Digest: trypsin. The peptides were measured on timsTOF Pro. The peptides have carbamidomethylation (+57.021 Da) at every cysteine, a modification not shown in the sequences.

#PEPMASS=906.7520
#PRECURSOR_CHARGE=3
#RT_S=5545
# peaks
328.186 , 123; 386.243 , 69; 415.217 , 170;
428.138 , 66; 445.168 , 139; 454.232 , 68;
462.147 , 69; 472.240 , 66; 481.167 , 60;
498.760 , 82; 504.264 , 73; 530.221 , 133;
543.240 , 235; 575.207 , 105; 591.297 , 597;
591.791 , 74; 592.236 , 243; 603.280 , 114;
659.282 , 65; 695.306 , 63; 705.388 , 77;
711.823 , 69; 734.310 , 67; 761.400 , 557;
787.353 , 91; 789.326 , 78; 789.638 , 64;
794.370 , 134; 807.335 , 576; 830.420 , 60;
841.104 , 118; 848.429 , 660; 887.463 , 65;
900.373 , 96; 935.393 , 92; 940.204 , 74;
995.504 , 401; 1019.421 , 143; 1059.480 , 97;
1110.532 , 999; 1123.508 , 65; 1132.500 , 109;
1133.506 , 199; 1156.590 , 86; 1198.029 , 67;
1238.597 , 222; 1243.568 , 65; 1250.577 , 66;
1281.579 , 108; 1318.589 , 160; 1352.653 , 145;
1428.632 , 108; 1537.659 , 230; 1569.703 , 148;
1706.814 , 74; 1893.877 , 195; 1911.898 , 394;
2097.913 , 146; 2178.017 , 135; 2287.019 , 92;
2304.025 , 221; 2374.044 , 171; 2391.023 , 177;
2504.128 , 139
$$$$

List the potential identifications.
  DVLSGMGM(ox)PDIFSNGADFSGISEDLK (highly likely)

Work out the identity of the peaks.
1110.532 y10, 848.429 y8, 591.297 y5, 807.335 b8, 761.400 y7, 995.504 y9, 1911.898 y18, 1537.659 b15, 1238.597 y12, 2304.025 y22, 1893.877 y18-H2O, 2391.023 y23, 2374.044 y23-NH3, 415.217 b4, 1569.703 y15-NH3, 2097.913 y20-H2O, 1019.421 b10, 2504.128 y24, 328.186 b3, 603.280 b6, 1132.500 b11, 789.326 b8-H2O, 504.264 y4, 711.823 y14-NH3^2, 454.232 b5-H2O, 472.240 b5, 1243.568 y24-H2O^2, 830.420 y8-H2O

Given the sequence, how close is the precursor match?
The m/z calculates to 906.7473, so the error is +5.2 ppm.

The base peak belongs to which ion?
Ion y10 is the peak at m/z 1110.532: the last 10 residues (DFSGISEDLK), charge 1+.